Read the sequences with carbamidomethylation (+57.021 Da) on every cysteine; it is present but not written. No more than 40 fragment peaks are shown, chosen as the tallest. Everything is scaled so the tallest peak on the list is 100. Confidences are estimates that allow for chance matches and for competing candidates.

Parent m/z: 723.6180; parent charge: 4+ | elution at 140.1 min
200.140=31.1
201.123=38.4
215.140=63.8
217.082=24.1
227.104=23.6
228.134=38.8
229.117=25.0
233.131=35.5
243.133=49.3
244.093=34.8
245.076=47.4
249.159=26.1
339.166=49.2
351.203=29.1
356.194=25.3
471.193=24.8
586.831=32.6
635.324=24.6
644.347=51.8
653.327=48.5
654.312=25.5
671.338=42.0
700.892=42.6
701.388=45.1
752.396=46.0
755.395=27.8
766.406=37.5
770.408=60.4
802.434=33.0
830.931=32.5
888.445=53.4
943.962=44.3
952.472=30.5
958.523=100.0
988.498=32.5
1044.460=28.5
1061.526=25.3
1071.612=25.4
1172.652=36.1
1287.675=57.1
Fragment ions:
- y3 +GFK, 351.203
- y6 +RGH, 701.388
- y7 +T, 802.434
- y9 +GV, 958.523
- y10 +I, 1071.612
- y11 +T, 1172.652
- y11++, 586.831
- y12 +D, 1287.675
- y12++, 644.347
- y13++ +I, 700.892
- y14++ +M, 766.406
- y15++ +E, 830.931
- y16++ +D, 888.445
- y17++ +Q, 952.472
- y17+++, 635.324
- y19++ +FA, 1061.526
- b2 +QV, 228.134
- b3 +Q, 356.194
- b6 +VDT, 671.338
- b7 +V, 770.408
- y17-NH3++, 943.962
- b3-NH3, 339.166
- b6-H2O, 653.327
- b6-NH3, 654.312
- b7-H2O, 752.396
- a2, 200.140
- internal-TV, 201.123
- internal-TI, 215.140
- internal-DT, 217.082
- internal-ID, 229.117
- internal-QD, 244.093
- internal-DE, 245.076
Best hit: QVQVDTVFAQDEMIDTIGVTRGHGFK, probability 0.99
Modified residues: none; Precursor error: +5.0 ppm; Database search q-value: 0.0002; From protein: Large ribosomal subunit protein uL3 (rpl-3, P50880); Species: Caenorhabditis elegans; Precursor neutral mass: 2890.443 Da; Residues whose order the peaks leave open: Q1-V2, V4-T6, F8-A9, G18-V19, R21-H23, G24-K26

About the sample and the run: The study covers Caenorhabditis elegans and Homo sapiens. Cleaved with trypsin. Spectra were recorded on Q Exactive HF using HCD fragmentation.